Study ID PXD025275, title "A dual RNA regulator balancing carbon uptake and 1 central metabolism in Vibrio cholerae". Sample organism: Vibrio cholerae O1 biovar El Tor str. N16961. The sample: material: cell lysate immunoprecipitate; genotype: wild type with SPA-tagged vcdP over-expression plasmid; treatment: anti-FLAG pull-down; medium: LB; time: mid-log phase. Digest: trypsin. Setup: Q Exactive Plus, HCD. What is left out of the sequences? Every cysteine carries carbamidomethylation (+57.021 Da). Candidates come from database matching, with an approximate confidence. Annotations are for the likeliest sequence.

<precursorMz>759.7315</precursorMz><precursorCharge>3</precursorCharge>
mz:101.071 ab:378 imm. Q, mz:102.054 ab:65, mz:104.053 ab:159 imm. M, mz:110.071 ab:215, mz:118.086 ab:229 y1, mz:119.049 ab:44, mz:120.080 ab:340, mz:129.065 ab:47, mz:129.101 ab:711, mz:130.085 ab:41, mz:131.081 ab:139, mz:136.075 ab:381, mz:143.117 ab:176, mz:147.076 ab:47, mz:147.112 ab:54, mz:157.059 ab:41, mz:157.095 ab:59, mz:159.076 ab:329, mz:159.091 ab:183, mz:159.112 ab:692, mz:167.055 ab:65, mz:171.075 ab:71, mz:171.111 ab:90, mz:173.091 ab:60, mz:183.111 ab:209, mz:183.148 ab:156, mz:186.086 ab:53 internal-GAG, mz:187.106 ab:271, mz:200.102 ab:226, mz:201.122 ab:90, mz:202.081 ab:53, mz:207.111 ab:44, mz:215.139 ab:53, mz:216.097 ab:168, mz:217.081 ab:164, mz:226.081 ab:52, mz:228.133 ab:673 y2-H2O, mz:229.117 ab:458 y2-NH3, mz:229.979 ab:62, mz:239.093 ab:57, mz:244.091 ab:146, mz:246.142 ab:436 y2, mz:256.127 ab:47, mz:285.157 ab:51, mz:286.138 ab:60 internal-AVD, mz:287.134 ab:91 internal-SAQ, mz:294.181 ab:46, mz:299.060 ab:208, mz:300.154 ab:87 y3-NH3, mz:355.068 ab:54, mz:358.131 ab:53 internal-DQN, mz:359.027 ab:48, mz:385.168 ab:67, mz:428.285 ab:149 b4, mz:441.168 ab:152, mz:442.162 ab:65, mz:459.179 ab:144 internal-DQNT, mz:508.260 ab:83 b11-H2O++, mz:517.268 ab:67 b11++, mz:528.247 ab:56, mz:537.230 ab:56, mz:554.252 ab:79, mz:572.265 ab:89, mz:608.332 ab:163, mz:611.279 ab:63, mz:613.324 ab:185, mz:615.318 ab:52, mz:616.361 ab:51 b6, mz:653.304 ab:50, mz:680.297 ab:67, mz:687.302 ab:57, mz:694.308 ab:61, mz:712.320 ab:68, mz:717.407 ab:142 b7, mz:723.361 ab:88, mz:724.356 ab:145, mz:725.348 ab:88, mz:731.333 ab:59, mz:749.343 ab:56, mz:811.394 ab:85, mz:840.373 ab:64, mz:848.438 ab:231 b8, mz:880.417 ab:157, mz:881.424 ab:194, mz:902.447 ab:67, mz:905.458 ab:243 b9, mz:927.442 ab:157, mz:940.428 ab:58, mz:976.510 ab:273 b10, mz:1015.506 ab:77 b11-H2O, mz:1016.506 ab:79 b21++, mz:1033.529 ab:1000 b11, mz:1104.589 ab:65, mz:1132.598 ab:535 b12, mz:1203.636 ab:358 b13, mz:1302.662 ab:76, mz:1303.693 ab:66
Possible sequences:
- KVSISTTMGAGVAVDQNTLSAQV: high
Elemental formula: C95H165N27O35S; Monoisotopic mass: 2276.1682 Da; Error: +2.0 ppm; Explained intensity: 41%; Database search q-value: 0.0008; Protein's organism: Vibrio cholerae; Neutral mass: 2276.173 Da